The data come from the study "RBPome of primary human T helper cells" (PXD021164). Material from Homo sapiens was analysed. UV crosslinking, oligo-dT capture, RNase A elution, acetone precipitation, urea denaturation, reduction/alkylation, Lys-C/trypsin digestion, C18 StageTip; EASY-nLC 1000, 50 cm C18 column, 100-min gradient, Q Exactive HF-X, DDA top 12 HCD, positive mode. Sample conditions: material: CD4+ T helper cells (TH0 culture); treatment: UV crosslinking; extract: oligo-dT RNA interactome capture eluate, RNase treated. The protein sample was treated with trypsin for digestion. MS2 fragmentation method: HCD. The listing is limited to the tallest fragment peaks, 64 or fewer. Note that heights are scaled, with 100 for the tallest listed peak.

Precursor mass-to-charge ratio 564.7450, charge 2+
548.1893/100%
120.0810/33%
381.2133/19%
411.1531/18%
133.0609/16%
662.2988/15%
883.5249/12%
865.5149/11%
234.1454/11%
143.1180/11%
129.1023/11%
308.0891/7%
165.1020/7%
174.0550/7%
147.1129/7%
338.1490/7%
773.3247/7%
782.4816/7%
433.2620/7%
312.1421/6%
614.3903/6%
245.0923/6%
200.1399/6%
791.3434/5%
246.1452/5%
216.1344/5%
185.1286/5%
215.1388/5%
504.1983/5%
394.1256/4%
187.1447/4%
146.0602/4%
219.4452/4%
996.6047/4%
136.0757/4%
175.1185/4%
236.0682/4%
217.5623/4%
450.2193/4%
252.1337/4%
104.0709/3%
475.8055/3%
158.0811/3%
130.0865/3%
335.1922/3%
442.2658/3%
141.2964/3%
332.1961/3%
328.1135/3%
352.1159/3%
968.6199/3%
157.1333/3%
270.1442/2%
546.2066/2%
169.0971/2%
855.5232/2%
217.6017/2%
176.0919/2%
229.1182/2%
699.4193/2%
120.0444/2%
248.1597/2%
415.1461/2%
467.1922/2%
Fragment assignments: 147.1129 -> y1; 248.1597 -> y2; 335.1922 -> y3; 450.2193 -> y4; 662.2988 -> y6; 791.3434 -> y7; 338.1490 -> b2; 467.1922 -> b3; 129.1023 -> y1-18; 130.0865 -> y1-17; 773.3247 -> y7-18; 120.0810 -> imm. F
Hits: {"FW(kyn)EPDDSTK": 0.75, "another sequence or form": 0.25}
Neutral mass: 1127.475 Da